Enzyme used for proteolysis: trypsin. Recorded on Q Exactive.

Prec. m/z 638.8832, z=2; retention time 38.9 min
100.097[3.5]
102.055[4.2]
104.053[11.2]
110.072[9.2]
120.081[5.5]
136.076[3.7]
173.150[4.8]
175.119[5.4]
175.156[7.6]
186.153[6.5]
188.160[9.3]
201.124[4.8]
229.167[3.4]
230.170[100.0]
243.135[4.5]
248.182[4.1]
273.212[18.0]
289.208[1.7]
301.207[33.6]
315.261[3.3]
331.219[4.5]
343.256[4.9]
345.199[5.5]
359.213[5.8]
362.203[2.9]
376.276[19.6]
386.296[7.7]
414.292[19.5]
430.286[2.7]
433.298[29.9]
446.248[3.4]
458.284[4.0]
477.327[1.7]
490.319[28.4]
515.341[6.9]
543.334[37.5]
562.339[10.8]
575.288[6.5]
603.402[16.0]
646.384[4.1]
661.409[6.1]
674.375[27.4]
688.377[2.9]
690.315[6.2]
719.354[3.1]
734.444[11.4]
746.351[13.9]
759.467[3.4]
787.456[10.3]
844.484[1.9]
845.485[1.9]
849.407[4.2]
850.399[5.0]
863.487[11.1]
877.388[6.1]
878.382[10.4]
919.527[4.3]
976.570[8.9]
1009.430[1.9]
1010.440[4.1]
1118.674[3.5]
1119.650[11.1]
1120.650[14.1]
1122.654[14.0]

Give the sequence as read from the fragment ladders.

Given a precursor m/z of 638.8832 and a charge of 2+, the neutral mass equals 1275.752 Da.

y series, read from the C-terminus, starting from water plus a proton (19.018):
y1 376.276: +357.258 = K(+229.16)
y2 433.298: +57.022 = G
y3 490.319: +57.021 = G
y4 603.402: +113.083 = L/I
y5 734.444: +131.042 = M
y6 863.487: +129.043 = E
y7 976.570: +113.083 = L/I
Gap between the last y ion and the whole peptide (MH+): 300.19 = A with the terminal +229.16

Beginning at a proton (1.007), read the b ions from the N-terminus:
b1 301.207: +300.200 = A with the terminal +229.16
b2 414.292: +113.085 = L/I
b3 543.334: +129.042 = E
b4 674.375: +131.041 = M
b5 787.456: +113.081 = L/I
b6 844.484: +57.028 = G
From: last b ion; to: whole peptide (MH+ - H2O); difference: 414.26 = a gap that may be G + K(+229.16) (this step gives no order)

The matching sequence is (+229.16)-AIEMLGGK(+229.16), which has a calculated mass of 1275.763 Da. Note that the steps do not separate L from I.

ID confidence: confident
Ion assignments: Imm-E at 102.055, Imm-M at 104.053, cleaved tag at 230.170, internal IE at 243.135, a1 at 273.212, b1 at 301.207, y5-NH3²⁺ at 359.213, y1 at 376.276, a2 at 386.296, b2 at 414.292, y2 at 433.298, y3 at 490.319, a3 at 515.341, b3 at 543.334, y4 at 603.402, a4 at 646.384, b4 at 674.375, y5 at 734.444, a5 at 759.467, b5 at 787.456, b6 at 844.484, b6+i at 845.485, y6 at 863.487, y7 at 976.570